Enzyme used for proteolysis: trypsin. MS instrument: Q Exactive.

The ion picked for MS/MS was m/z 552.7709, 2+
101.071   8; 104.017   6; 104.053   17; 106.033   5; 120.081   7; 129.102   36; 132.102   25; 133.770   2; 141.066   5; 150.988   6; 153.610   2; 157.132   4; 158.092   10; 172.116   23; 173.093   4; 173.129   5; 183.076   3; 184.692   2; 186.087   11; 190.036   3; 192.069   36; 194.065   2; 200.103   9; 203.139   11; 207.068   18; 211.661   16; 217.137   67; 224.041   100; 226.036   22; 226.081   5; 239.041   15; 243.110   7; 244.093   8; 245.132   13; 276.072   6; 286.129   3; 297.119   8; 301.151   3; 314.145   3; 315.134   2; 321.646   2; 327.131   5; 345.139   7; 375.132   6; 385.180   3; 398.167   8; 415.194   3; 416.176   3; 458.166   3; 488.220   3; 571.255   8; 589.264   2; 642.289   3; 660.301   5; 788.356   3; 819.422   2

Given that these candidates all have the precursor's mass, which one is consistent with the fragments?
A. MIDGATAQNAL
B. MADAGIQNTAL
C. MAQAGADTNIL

A, MIDGATAQNAL. The matched b and y ions number 7 for A, 2 for B and 1 for C.

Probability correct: 99%
Interpreted peaks: {"y1": 132.102, "y2": 203.139, "b2": 245.132, "b5": 488.220, "b6": 589.264, "b7": 660.301, "b8": 788.356, "b6-H2O": 571.255, "b7-H2O": 642.289, "a2": 217.137, "internal DGA": 244.093, "internal TAQ": 301.151, "internal AQN": 314.145, "internal DGAT": 345.139, "internal AQNA": 385.180, "internal TAQN": 415.194, "Imm-Q": 101.071, "Imm-M": 104.053}